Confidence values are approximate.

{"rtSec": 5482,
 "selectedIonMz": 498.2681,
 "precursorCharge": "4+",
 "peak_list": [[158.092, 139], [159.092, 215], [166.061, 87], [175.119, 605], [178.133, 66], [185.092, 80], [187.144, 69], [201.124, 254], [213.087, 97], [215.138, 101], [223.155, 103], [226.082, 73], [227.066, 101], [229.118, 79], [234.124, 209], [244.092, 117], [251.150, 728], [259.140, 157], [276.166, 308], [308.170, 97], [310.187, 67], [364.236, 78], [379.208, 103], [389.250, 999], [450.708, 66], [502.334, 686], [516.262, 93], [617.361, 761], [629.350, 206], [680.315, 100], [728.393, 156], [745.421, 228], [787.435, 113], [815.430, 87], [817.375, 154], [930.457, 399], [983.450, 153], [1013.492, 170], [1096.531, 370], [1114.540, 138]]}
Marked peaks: 175.119: y1, 276.166: y2, 389.250: y3, 502.334: y4, 617.361: y5, 745.421: y6, 251.150: b2, 364.236: b3, 629.350: b6, 815.430: b7, 930.457: b8, 158.092: y1-NH3, 259.140: y2-NH3, 728.393: y6-NH3, 1013.492: b9-H2O, 1114.540: b10-H2O, 223.155: a2, 787.435: a7, 187.144: int. TL-CO, 201.124: int. DI-CO, 215.138: int. TL, 229.118: int. DI, 244.092: int. QD, 308.170: int. HLG, 379.208: int. LGHA, 159.092: imm(W)
Proposed sequence: LHLGHAWDTTLQDILTR
Est. probability: 0.99
Not ruled out: none
Mods: none
Elemental formula: C89H140N26O26
Monoisotopic mass: 1989.0432 Da
Intensity explained: 81%
From protein: Valine--tRNA ligase (valS, A0A0B6APW8)
Observed mass: 1989.043 Da

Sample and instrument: The sample originates from Priestia megaterium NBRC 15308 = ATCC 14581. Cleaved with trypsin. The data come from Q Exactive.